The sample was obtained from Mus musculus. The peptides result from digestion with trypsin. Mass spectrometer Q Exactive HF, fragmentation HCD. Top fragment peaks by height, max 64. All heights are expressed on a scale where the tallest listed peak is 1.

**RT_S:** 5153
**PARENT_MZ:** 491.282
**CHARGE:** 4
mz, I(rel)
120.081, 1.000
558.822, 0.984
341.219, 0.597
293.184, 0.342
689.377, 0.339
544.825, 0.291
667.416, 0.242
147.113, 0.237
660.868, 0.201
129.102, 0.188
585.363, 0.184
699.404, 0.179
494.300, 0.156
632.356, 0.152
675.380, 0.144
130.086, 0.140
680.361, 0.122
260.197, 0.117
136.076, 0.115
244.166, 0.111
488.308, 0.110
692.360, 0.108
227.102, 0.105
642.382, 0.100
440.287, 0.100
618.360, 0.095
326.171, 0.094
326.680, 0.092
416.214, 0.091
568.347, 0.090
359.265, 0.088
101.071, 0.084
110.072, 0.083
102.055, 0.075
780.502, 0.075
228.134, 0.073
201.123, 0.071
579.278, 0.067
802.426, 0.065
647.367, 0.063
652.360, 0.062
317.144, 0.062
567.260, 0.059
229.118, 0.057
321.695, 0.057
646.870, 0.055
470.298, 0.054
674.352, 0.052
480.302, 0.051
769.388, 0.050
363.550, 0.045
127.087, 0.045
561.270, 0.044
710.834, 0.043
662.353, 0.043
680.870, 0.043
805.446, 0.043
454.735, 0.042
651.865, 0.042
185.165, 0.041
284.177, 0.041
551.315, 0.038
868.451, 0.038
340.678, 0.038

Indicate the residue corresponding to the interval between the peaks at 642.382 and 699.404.
A gap of 57.022 fits glycine (G), residue mass 57.021.

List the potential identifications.
LMRAIRVFEFGGPEVLK - almost certain, 99%

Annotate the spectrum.
102.06: imm E | 120.08: imm F | 129.10: y1-18 | 130.09: y1-17 | 147.11: y1 | 201.12: b3^2 | 227.10: int(PE) | 229.12: int(EV) | 260.20: y2 | 284.18: b5-18^2 | 293.18: b5^2 | 321.70: y6^2 | 326.17: int(PEV) | 359.27: y3 | 470.30: y4-18 | 488.31: y4 | 494.30: b8^2 | 558.82: b9^2 | 632.36: b10^2 | 642.38: y6 | 651.87: b11-18^2 | 652.36: b11-17^2 | 660.87: b11^2 | 680.87: b12-17^2 | 689.38: b12^2 | 699.40: y7 | 802.43: b14^2
Likely interfering peptide: TSQVYLIVQVPPK (3+), giving 244.17: y2 | 317.14: b3 | 341.22: y3 | 416.21: b4 | 440.29: y4 | 568.35: y5 | 579.28: b5 | 667.42: y6 | 692.36: b6 | 780.50: y7 | 805.45: b7